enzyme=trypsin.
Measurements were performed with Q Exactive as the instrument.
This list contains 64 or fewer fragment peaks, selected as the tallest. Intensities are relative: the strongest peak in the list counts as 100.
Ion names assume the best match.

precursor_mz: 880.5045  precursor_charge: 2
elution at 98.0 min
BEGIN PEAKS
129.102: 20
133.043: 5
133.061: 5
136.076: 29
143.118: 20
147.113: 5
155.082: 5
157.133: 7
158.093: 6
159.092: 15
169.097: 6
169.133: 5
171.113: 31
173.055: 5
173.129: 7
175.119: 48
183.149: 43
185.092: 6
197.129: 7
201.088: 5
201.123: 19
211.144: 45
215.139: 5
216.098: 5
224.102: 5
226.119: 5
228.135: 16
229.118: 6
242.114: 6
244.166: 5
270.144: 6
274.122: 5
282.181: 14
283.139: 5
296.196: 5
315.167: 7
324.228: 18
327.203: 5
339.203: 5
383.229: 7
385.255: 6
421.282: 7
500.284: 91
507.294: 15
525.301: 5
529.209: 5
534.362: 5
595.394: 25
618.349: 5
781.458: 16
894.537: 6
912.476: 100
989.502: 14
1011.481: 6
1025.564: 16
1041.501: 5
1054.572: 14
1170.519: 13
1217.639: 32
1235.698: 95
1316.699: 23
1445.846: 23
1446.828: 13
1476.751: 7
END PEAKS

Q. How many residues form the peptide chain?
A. It has 17 residues.

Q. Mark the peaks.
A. 175.12 (y(1)) | 500.28 (y(4)) | 912.48 (y(8)) | 1025.56 (y(9)) | 1235.70 (y(11)) | 618.35 (y(11)^2+) | 1445.85 (y(13)) | 171.11 (b(2)) | 228.14 (b(3)) | 315.17 (b(4)) | 525.30 (b(6)) | 158.09 (y(1)-17) | 507.29 (b(6)-18) | 143.12 (a(2)) | 173.13 (int. IS-28) | 183.15 (int. PL-28) | 185.09 (int. SP) | 201.12 (int. IS) | 211.14 (int. PL) | 224.10 (int. GSP-18) | 229.12 (int. ID) | 242.11 (int. GSP) | 324.23 (int. LPL) | 421.28 (int. PLPL) | 534.36 (int. PLPLL)

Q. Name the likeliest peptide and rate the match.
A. AVGSPLPLLPISDPIDR
How sure: 99%

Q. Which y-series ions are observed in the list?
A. y1, y4, y8, y9, y11 and y13.